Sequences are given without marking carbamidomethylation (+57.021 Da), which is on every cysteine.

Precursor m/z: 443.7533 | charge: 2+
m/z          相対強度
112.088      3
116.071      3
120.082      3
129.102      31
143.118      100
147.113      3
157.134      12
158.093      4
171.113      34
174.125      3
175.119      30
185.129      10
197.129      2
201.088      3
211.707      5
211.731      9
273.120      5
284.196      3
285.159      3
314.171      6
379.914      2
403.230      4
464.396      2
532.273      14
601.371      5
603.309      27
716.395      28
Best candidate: AVLAEIDR 99%
Elemental formula: C38H67N11O13
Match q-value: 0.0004
Source protein: Predicted RNA-binding protein containing KH domain (H16_A2449, Q0K8Y3)
Organism: Cupriavidus necator
Precursor neutral mass: 885.492 Da
Residues the ladder does not order: A1-V2, I6-D7
Annotation:
112.088	imm R-NH3
143.118	a2
157.134	int. LA-CO
158.093	y1-NH3
171.113	b2
175.119	y1
185.129	int. LA
201.088	int. AE
273.120	y2-NH3
284.196	b3
314.171	int. LAE
403.230	y3
532.273	y4
603.309	y5
716.395	y6

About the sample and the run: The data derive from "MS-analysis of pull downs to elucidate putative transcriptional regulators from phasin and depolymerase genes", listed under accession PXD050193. Source organism: Cupriavidus necator H16. Digest: trypsin. The instrument used was Q Exactive HF. Fragments with a clear isotope pattern were recalculated as singly charged ions.